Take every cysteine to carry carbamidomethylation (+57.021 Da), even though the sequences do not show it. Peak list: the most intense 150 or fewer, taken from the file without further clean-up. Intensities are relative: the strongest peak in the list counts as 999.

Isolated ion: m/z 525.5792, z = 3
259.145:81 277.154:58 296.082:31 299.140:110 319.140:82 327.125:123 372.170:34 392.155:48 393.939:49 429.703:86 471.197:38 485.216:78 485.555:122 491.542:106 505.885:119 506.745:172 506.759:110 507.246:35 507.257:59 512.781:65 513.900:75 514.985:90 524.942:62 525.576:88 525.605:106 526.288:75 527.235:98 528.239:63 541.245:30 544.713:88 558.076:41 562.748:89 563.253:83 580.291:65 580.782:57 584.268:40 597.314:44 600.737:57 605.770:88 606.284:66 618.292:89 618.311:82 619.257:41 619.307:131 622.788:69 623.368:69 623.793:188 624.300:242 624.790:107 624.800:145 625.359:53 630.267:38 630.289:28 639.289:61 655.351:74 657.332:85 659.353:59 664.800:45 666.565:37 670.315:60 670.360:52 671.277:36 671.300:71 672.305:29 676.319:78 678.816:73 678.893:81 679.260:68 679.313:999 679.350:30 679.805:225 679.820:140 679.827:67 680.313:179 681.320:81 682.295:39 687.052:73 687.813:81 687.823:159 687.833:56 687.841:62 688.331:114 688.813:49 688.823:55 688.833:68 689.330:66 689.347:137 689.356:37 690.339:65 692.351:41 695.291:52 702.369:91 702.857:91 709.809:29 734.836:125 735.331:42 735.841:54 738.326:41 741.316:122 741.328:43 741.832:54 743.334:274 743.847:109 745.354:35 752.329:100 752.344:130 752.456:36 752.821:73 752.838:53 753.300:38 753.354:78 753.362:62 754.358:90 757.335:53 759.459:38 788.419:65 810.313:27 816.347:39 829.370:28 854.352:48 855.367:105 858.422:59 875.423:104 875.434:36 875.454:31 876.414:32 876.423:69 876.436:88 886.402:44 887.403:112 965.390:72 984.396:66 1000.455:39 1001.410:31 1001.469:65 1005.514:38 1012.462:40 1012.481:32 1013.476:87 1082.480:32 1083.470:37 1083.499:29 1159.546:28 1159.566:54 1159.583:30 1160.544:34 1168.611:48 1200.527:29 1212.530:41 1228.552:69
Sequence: AEQSFHWANEVEK
Match probability: 0.99
Modifications: none | Formula: C70H99N19O23 | Monoisotopic mass: 1573.7161 Da | Error: -0.2 ppm | Bond coverage: 8 of 12 | Source protein: Rubrerythrin (NEF87_000310, A0ABY6HKI0) | Protein positions: 99-111 | Protein's organism: Candidatus Lokiarchaeum | Observed mass: 1573.716 Da
What each peak is: y7-NH3 2+ 429.703 | y8 2+ 506.745 | y8 2+ 13C 507.246 | precursor 3+ 525.576 | b9-H2O 2+ 527.235 | y5 618.311 | y10 2+ 623.793 | y10 2+ 13C 624.300 | y10 2+ 13C2 624.800 | y11-H2O 2+ 678.816 | y11-NH3 2+ 679.313 | y11-NH3 2+ 13C 679.820 | b6-H2O 682.295 | y11 2+ 687.823 | y11 2+ 13C 688.331 | y11 2+ 13C2 688.833 | y11 2+ 13C3 689.330 | y6 689.347 | y12-H2O 2+ 743.334 | y12 2+ 752.344 | y7 875.423 | y8 1012.481 | y9 1159.566

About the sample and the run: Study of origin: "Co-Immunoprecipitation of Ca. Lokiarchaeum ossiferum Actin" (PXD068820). Organism: Candidatus Lokiarchaeum ossiferum. Conditions of this sample: material: formaldehyde-crosslinked cell lysate; treatment: anti-Lokiactin antibody pull-down; extract: immunoprecipitation, on-bead digest. The digesting enzyme was trypsin. What were the spectra measured on? timsTOF HT.